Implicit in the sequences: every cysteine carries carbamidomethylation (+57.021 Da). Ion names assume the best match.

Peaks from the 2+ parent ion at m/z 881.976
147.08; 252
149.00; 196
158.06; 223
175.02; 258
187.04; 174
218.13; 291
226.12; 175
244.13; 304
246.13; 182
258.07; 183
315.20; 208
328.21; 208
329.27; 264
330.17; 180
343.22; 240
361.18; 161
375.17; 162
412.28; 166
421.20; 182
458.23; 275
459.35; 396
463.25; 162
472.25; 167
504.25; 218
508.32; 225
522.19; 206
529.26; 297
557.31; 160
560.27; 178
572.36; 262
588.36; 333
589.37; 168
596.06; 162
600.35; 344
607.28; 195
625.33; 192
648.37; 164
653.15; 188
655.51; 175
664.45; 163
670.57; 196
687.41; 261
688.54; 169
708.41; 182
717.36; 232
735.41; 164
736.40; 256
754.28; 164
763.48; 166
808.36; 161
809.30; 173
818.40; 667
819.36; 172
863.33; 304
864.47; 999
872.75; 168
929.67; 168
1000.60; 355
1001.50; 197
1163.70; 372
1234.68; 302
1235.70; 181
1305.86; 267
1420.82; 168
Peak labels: y1 (147.08), y2 (218.13), b2-H2O (226.12), b2 (244.13), a3 (315.20), y3-H2O (328.21), y3-NH3 (329.27), b3 (343.22), b4 (458.23), y4 (459.35), b5 (529.26), a6 (572.36), y5 (588.36), y5 13C (589.37), b6 (600.35), y6 (687.41), a7 (735.41), b7 (763.48), y15++ (818.40), y8 (929.67), y9 (1000.60), y9 13C (1001.50), y10 (1163.70), y11 (1234.68), y11 13C (1235.70), y12 (1305.86), y13 (1420.82)
Matches:
  KDVDAAYANKVELQAK 99%
Modified residues: none
Formula: C77H127N21O26
Monoisotopic mass: 1761.9261 Da
Backbone bonds with an ion: 13 of 15
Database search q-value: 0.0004
Order not fixed by the main ion series: N9-K10, L13-Q14

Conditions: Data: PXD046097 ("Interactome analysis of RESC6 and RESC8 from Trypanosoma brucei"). Taxon: Trypanosoma brucei. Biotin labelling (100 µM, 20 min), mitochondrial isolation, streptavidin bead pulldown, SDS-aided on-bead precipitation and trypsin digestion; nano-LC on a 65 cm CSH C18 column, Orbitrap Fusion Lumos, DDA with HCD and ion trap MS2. Recorded for this sample: strain: procyclic form 29-13; material: mitochondrial extract; extract: streptavidin pulldown of biotinylated proteins; genotype: RESC8-TurboID, RESC14 RNAi. Protease used: trypsin. The peptide ions were fragmented by HCD; the mass spectrometer was Orbitrap Fusion Lumos. Fragment masses are of low resolution, good to about 0.5 m/z.